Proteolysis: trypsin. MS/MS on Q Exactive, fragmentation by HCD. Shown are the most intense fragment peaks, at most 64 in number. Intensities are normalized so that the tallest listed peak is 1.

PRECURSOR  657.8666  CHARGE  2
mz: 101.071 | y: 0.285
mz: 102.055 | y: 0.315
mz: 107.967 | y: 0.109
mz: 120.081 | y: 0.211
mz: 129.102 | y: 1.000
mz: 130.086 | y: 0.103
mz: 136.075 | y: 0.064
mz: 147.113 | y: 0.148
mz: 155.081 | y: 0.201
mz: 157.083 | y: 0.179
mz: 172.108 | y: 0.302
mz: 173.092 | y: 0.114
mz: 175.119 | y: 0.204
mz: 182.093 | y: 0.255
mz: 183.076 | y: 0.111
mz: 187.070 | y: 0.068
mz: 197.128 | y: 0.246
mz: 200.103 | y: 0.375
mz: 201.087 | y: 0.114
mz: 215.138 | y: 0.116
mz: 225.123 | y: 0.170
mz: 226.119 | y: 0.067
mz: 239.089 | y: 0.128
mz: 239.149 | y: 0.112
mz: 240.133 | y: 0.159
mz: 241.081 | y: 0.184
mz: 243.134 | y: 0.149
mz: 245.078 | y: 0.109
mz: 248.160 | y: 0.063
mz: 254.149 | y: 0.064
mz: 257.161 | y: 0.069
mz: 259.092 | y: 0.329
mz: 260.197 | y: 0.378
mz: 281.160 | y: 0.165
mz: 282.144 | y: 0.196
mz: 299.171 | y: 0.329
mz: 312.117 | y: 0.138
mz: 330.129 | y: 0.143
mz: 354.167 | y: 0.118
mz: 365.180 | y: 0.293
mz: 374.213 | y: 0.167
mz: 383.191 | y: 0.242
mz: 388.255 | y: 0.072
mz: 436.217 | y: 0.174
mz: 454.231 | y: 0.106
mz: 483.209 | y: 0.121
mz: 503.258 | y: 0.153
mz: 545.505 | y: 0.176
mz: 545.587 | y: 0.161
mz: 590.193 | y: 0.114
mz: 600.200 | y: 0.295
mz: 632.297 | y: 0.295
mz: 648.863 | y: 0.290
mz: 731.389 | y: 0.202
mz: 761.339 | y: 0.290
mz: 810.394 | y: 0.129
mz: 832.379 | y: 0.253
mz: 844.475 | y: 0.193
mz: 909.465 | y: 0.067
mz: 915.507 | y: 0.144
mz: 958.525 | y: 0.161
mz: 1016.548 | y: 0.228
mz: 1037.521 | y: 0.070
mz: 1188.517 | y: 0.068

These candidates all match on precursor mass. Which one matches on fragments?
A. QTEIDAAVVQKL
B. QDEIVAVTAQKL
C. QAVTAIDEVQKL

Choice C (QAVTAIDEVQKL). Count of matched b and y ions: 2 for A, 2 for B and 7 for C.

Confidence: confident
Annotation:
260.197 → y2
200.103 → b2
299.171 → b3
102.055 → imm. E
172.108 → a2
648.863 → precursor-H2O 2+
101.071 → a1
182.093 → b2-H2O
383.191 → b4-NH3
731.389 → y6
282.144 → b3-NH3
844.475 → y7
281.160 → b3-H2O
915.507 → y8
810.394 → b8-H2O
183.076 → b2-NH3
454.231 → b5-NH3
388.255 → y3
1037.521 → b10-H2O
909.465 → b9-H2O